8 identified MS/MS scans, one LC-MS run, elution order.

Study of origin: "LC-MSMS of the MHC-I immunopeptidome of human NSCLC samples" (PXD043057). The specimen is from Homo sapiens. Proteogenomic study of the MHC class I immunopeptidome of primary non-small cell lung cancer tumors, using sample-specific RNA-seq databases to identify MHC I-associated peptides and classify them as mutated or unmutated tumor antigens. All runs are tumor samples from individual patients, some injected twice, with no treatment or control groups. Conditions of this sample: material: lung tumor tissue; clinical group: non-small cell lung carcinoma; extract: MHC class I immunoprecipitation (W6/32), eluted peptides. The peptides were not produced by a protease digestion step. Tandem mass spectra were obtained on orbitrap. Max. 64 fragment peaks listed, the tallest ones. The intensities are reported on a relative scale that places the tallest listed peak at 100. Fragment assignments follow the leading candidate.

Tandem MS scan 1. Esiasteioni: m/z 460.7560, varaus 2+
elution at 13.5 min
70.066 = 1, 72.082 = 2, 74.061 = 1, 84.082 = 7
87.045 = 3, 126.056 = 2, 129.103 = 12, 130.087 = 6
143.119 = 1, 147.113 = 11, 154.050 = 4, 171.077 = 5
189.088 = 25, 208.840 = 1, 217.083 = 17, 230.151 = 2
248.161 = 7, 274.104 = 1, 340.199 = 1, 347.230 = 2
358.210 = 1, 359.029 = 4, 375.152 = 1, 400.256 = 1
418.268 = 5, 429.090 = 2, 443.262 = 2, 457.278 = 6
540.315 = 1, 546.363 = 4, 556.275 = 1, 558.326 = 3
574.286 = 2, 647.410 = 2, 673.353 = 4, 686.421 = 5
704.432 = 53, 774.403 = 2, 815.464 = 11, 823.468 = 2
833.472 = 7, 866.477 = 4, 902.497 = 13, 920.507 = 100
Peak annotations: 72.082 Imm-V, 74.061 Imm-T, 84.082 Imm-K-NH3, 129.103 y_1-H2O, 130.087 y_1-NH3, 147.113 y_1, 189.088 a_2, 217.083 b_2, 230.151 y_2-H2O, 248.161 y_2, 274.104 b_3, 347.230 y_3, 358.210 internal-GTKA, 375.152 b_4, 400.256 y_4-H2O, 418.268 y_4, 546.363 y_5, 556.275 b_6-H2O, 574.286 b_6, 647.410 y_6, 673.353 b_7, 686.421 y_7-H2O, 704.432 y_7, 774.403 b_8, 815.464 y_8-H2O, 833.472 y_8, 920.507 parent
Top candidate: SEGTKAVTK
Confidence in the match: near certain
Alternatives: n/a
Chemical formula: C38H69N11O15
Precursor error: -0.0 ppm
Observed mass: 919.497 Da
Stretches of unproven order: none

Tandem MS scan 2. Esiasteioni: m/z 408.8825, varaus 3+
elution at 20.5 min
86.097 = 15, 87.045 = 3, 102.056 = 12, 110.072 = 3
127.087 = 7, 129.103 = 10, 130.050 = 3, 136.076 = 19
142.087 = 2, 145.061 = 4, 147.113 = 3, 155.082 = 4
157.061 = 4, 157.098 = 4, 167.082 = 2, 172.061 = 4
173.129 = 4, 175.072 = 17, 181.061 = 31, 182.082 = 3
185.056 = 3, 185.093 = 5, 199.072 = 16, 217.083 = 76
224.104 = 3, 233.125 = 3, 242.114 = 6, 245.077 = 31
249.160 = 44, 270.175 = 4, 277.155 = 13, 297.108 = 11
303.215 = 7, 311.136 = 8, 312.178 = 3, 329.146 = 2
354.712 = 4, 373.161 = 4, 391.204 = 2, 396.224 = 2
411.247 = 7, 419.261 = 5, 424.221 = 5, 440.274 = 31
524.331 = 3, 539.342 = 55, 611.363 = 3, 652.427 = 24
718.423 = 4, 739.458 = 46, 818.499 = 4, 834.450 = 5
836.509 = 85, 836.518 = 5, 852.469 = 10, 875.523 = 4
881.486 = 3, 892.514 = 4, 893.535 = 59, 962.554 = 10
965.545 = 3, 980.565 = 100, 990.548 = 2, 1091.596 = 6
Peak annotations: 86.097 Imm-L/I, 102.056 Imm-E, 110.072 Imm-H, 127.087 internal-GP-CO, 129.103 y_1-H2O, 145.061 internal-SG, 147.113 y_1, 155.082 internal-GP, 157.098 internal-PS-CO, 167.082 internal-PS-H2O, 185.093 internal-PS, 217.083 a_2, 224.104 internal-SGP-H2O, 242.114 internal-SGP, 245.077 b_2, 270.175 y_4²⁺, 303.215 y_2, 329.146 internal-SGPS, 440.274 y_3, 539.342 y_4, 652.427 y_5, 739.458 y_6, 818.499 y_7-H2O, 836.509 y_7, 875.523 y_8-H2O, 893.535 y_8, 962.554 y_9-H2O, 980.565 y_9, 1091.596 y_10-H2O
Top candidate: DESGPSIVHRK
Confidence in the match: near certain
Alternatives: n/a
Chemical formula: C51H85N17O18
Precursor error: -0.1 ppm
Observed mass: 1223.626 Da
Stretches of unproven order: D1-E2

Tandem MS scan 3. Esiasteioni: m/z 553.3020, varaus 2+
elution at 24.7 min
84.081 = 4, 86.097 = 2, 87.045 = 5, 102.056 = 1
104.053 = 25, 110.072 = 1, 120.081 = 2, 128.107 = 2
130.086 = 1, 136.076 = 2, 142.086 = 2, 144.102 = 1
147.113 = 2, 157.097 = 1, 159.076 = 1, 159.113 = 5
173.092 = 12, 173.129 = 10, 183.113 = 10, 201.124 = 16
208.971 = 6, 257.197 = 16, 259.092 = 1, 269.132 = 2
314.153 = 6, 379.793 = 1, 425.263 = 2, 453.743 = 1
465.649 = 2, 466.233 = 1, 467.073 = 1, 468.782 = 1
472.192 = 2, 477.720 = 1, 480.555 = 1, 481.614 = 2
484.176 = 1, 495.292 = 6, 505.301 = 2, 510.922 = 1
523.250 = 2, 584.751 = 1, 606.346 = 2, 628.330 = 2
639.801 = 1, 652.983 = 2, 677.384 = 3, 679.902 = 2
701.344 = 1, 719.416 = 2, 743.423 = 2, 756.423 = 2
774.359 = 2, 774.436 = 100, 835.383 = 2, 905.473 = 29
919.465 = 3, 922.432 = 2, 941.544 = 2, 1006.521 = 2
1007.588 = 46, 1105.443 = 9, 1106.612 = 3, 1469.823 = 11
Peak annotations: 84.081 Imm-K-NH3, 102.056 Imm-E, 104.053 Imm-M, 130.086 y_1-NH3, 147.113 y_1, 173.092 internal-AT, 173.129 a_2, 183.113 b_2-H2O, 201.124 b_2, 257.197 y_2-H2O, 314.153 b_3-H2O, 505.301 y_4, 606.346 y_5, 628.330 internal-PATETK, 677.384 y_6, 756.423 y_7-H2O, 774.436 y_7, 905.473 y_8, 1006.521 y_9
Top candidate: VTMPATETKK
Confidence in the match: near certain
Alternatives: n/a
Chemical formula: C47H84N12O16S
Precursor error: +4.1 ppm
Observed mass: 1104.589 Da
Stretches of unproven order: E7-K9

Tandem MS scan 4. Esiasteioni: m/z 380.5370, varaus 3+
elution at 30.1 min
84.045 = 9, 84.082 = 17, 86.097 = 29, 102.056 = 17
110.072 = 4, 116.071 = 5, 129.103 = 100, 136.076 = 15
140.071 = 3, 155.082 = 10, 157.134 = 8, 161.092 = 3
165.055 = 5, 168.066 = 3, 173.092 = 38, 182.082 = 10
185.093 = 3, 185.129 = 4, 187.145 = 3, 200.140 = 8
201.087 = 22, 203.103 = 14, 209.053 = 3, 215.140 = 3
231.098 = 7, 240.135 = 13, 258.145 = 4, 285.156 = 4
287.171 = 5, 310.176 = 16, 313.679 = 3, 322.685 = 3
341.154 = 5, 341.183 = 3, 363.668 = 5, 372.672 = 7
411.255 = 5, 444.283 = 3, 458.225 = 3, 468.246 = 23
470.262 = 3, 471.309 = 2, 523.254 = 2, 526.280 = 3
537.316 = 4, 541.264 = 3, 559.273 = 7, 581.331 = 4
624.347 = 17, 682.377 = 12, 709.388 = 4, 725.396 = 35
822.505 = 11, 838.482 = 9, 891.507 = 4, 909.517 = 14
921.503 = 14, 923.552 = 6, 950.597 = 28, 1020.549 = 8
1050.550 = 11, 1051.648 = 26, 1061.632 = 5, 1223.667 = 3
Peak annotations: 84.045 Imm-E-H2O, 84.082 Imm-K-NH3, 86.097 Imm-L/I, 102.056 Imm-E, 136.076 Imm-Y, 173.092 a_2, 182.082 y_1, 201.087 b_2, 287.171 internal-SAK, 310.176 y_2, 458.225 b_4, 468.246 y_4, 470.262 y_8²⁺, 541.264 b_5-H2O, 559.273 b_5, 581.331 y_5, 682.377 y_6, 921.503 y_8-H2O, 1050.550 y_9-H2O
Top candidate: AEEKTISAKY
Confidence in the match: near certain
Alternatives: n/a
Chemical formula: C50H82N12O18
Precursor error: +1.9 ppm
Observed mass: 1138.589 Da
Stretches of unproven order: A1-E2, E3-K4, S7-A8
Likely also present: TEALTSAKRY, 3+, precursor 380.54. Ions: 231.098 b_2, 537.316 y_4, 624.347 y_5, 725.396 y_6, 838.482 y_7, 909.517 y_8

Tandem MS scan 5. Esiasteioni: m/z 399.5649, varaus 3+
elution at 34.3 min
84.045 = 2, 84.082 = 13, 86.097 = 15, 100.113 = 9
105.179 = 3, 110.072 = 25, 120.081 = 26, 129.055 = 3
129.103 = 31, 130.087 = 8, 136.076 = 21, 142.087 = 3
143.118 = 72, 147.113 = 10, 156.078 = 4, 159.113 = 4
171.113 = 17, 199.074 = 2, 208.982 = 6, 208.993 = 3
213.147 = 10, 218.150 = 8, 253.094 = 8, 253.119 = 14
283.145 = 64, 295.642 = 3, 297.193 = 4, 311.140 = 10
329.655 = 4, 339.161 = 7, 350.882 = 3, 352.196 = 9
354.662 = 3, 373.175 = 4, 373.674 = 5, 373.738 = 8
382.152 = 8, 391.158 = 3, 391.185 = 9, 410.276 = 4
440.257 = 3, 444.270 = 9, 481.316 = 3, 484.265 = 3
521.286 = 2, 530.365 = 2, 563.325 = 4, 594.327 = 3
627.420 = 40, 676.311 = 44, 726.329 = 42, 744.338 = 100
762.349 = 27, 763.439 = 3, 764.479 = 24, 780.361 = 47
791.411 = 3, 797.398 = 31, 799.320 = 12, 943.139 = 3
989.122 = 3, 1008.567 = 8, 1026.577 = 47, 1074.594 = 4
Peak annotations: 84.082 Imm-K-NH3, 86.097 Imm-L/I, 110.072 Imm-H, 120.081 Imm-F, 129.103 y_1-H2O, 130.087 y_1-NH3, 143.118 a_2, 147.113 y_1, 171.113 b_2, 218.150 y_2, 297.193 internal-PAK, 410.276 internal-PAKI, 440.257 y_8²⁺, 481.316 internal-PAKIA, 530.365 y_5, 563.325 y_10²⁺, 627.420 y_6, 764.479 y_7, 1008.567 y_9-H2O, 1026.577 y_9
Top candidate: AVFDHPAKIAK
Confidence in the match: near certain
Alternatives: n/a
Chemical formula: C56H89N15O14
Precursor error: +1.3 ppm
Observed mass: 1195.673 Da
Stretches of unproven order: A7-I9

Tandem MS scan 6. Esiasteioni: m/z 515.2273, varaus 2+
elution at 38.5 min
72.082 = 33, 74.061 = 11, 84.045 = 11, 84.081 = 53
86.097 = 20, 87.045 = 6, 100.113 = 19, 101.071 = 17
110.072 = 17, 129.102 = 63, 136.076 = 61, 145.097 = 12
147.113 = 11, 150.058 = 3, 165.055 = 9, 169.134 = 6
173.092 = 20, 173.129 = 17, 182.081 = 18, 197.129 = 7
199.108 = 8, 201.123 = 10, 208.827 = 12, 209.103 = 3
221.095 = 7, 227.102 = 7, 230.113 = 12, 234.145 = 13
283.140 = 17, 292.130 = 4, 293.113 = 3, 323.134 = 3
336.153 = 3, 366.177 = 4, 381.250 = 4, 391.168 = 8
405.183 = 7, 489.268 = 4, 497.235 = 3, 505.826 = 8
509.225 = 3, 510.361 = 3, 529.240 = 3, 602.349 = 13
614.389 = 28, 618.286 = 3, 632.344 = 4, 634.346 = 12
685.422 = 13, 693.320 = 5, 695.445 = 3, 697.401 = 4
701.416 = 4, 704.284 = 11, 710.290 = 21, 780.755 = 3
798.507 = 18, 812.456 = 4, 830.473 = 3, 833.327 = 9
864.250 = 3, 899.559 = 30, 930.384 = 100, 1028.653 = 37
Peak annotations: 72.082 Imm-V, 74.061 Imm-T, 84.045 Imm-E-H2O, 110.072 Imm-H, 150.058 y_1, 169.134 a_2, 197.129 b_2, 221.095 y_2, 405.183 b_7²⁺, 704.284 y_6, 710.290 internal-PENTMH, 833.327 y_7, 930.384 y_8
Top candidate: VPENTMHAM
Confidence in the match: near certain
Alternatives: n/a
Chemical formula: C42H68N12O14S2
Precursor error: -1.8 ppm
Observed mass: 1028.440 Da
Stretches of unproven order: N4-H7
Likely also present: KTIAPALVSK, 2+, precursor 514.33. Ions: 147.113 y_1, 234.145 y_2, 614.389 y_6, 685.422 y_7, 695.445 b_7, 798.507 y_8, 899.559 y_9

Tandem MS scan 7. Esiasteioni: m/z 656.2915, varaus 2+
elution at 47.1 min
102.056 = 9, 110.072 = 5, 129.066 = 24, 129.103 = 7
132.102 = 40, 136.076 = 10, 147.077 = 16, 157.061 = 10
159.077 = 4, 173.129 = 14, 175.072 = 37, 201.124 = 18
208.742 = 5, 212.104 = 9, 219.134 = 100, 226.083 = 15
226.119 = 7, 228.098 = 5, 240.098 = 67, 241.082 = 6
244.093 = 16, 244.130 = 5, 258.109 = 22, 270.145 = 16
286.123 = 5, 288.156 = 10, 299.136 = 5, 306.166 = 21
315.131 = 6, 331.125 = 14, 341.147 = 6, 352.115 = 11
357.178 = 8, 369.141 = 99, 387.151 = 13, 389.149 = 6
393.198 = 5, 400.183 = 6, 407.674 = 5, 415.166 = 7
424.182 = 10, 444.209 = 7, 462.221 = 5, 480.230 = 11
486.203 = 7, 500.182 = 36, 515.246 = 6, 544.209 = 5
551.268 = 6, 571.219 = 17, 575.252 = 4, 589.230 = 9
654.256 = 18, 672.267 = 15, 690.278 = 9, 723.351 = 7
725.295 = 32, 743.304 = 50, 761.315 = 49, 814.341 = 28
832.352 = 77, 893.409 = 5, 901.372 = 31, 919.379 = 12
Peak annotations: 102.056 a_1, 132.102 y_1, 147.077 internal-SS-CO, 157.061 internal-SS-H2O, 159.077 internal-AS, 175.072 internal-SS, 201.124 y_2-H2O, 219.134 y_2, 226.119 internal-ATA-H2O, 240.098 b_2-H2O, 241.082 b_2-NH3, 244.130 internal-ATA, 258.109 b_2, 288.156 y_3-H2O, 306.166 y_3, 369.141 b_3-H2O, 387.151 b_3, 389.149 internal-QEM, 393.198 y_4, 462.221 y_5-H2O, 480.230 y_5, 500.182 b_4-H2O, 551.268 y_6, 571.219 b_5-H2O, 589.230 b_5, 672.267 b_6-H2O, 690.278 b_6, 723.351 y_8, 743.304 b_7-H2O, 761.315 b_7, 814.341 b_8-H2O, 832.352 b_8, 901.372 b_9-H2O, 919.379 b_9
Top candidate: EQEMATAASSSSL
Confidence in the match: near certain
Alternatives: n/a
Chemical formula: C51H86N14O24S
Precursor error: +1.9 ppm
Observed mass: 1310.568 Da
Stretches of unproven order: E1-Q2, M4-A5

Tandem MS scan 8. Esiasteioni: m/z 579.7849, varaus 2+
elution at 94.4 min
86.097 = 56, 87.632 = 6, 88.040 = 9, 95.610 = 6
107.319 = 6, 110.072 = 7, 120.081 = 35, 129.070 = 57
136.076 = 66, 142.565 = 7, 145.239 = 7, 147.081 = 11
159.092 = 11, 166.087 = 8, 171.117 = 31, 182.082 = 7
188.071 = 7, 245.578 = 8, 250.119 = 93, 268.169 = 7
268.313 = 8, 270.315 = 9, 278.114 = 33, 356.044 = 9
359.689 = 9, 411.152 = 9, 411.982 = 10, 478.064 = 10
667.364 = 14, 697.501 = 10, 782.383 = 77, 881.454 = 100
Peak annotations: 86.097 Imm-L/I, 88.040 Imm-D, 136.076 Imm-Y, 250.119 a_2, 278.114 b_2, 667.364 y_5, 782.383 y_6, 881.454 y_7
Top candidate: NYVDCYLRL
Confidence in the match: very likely
Alternatives: n/a
Chemical formula: C52H79N13O15S
Precursor error: +1.1 ppm
Observed mass: 1157.555 Da
Stretches of unproven order: N1-Y2, C5-L9